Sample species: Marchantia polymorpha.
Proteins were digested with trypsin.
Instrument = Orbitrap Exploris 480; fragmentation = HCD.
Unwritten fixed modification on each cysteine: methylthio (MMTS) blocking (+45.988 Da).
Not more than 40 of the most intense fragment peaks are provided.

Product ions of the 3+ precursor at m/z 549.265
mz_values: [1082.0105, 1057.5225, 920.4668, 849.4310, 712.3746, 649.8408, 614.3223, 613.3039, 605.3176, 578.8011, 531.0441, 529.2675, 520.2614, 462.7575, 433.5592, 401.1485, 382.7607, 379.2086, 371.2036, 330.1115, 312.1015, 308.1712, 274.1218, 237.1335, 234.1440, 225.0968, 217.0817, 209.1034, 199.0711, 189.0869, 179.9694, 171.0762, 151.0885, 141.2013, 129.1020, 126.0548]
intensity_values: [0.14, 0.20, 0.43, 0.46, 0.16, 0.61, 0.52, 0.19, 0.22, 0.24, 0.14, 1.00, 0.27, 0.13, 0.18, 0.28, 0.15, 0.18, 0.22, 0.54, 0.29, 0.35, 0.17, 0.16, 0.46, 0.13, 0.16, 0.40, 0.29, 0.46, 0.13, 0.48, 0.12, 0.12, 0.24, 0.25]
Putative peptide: ESMAAVHAHVNQHSK
Certainty: 0.99
Runners-up: none in contention
Chemical formula: C68H108N24O22S; Theoretical neutral mass: 1644.7791 Da; Matched intensity: 81%; Bond coverage: 11 of 14; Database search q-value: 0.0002; Protein: NPH3 domain-containing protein (Mp_5g17270, A0AAF6BJA3); Species: Marchantia polymorpha; Observed mass: 1644.773 Da
Peak labels: [(234.1440, "y2"), (371.2036, "y3"), (613.3039, "y5"), (712.3746, "y6"), (849.4310, "y7"), (920.4668, "y8"), (1057.5225, "y9"), (529.2675, "y9^2"), (578.8011, "y10^2"), (614.3223, "y11^2"), (649.8408, "y12^2"), (433.5592, "y12^3"), (217.0817, "b2"), (129.1020, "y1-18"), (520.2614, "y9-18^2"), (605.3176, "y11-18^2"), (199.0711, "b2-18"), (330.1115, "b3-18"), (401.1485, "b4-18"), (189.0869, "a2"), (209.1034, "HA internal"), (225.0968, "HS internal"), (237.1335, "VH internal"), (274.1218, "MAA internal"), (308.1712, "AVH internal"), (379.2086, "AAVH internal")]